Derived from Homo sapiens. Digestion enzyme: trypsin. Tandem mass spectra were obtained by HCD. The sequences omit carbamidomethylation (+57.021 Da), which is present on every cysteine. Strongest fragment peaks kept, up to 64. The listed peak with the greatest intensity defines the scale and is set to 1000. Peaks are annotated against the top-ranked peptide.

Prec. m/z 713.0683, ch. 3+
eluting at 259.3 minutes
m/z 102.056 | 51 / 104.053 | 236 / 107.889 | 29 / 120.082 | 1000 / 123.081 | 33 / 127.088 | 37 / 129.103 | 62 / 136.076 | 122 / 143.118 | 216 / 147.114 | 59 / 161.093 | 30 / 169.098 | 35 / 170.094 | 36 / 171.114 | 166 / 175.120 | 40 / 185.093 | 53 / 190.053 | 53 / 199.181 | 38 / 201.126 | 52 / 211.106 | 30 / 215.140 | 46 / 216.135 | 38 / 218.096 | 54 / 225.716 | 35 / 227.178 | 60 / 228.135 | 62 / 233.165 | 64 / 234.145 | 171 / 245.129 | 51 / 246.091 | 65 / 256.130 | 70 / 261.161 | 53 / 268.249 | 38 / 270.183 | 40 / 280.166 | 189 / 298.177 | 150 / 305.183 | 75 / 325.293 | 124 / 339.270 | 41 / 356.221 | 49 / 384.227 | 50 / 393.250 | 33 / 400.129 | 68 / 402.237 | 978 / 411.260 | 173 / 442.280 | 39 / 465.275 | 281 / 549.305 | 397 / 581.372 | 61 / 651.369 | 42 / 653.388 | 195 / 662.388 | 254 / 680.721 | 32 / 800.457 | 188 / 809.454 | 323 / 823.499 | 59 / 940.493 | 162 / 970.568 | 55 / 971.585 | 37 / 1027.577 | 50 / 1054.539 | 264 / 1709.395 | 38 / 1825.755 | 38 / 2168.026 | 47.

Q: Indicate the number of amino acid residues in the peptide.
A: It contains 19 residues.

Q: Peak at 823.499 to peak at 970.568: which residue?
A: The observed gap, 147.069, agrees with the residue mass of phenylalanine (F), 147.068.

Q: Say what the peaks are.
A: 102.056: E immonium | 104.053: M immonium | 120.082: F immonium | 129.103: y(1)-H2O | 143.118: a(2) | 147.114: y(1) | 169.098: int AP | 171.114: b(2) | 185.093: int PS | 199.181: int IL-CO | 201.126: int SI | 216.135: y(2)-H2O | 218.096: int NM-CO | 227.178: int IL | 228.135: int IN | 233.165: int FI-CO | 234.145: y(2) | 245.129: int FP | 246.091: int NM | 256.130: int APS | 261.161: int FI | 280.166: int PSI-H2O | 298.177: int PSI | 305.183: y(3) | 356.221: int LIE | 384.227: y(4)-H2O | 402.237: y(4) | 411.260: int PSIL | 549.305: y(5) | 581.372: b(6) | 653.388: int PSILIE | 662.388: y(6) | 809.454: y(7) | 823.499: b(8) | 940.493: y(8) | 970.568: b(9) | 1054.539: y(9)

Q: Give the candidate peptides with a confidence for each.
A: VAPSILIEFINMFLFPASK - 99%

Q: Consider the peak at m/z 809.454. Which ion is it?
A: That peak, m/z 809.454, is y(7): the last 7 residues (FLFPASK), charge 1+.

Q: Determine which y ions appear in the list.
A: y1, y2, y3, y4, y5, y6, y7, y8 and y9.